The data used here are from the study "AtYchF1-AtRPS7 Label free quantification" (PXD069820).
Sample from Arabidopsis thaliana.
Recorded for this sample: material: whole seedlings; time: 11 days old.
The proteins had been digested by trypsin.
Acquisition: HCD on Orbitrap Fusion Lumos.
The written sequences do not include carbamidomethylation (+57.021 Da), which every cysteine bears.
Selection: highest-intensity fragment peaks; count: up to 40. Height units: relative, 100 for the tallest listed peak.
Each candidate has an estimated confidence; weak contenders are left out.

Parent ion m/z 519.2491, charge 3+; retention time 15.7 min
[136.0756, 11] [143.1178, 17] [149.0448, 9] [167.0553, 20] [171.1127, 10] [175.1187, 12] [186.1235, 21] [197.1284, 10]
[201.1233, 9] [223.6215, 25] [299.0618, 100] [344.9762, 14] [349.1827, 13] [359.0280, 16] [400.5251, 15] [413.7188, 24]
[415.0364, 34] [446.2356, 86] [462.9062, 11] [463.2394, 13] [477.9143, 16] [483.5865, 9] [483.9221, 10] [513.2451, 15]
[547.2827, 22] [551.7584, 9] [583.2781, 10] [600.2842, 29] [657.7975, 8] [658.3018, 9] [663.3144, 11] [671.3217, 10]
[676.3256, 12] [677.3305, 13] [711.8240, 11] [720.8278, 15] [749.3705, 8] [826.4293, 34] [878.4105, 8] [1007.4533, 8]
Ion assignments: 175.1187 is y1; 551.7584 is y10++; 600.2842 is y11++; 400.5251 is y11+++; 657.7975 is y12++; 513.2451 is prec-H2O+++; 658.3018 is y12++ isotope
Likeliest peptide: QLDPGSCSSLHAQR
Match confidence: 75%
Alternatives: FKNLDMEEEMIR via the M+1 peak, probability 10%
More than one sequence is compatible with the scan.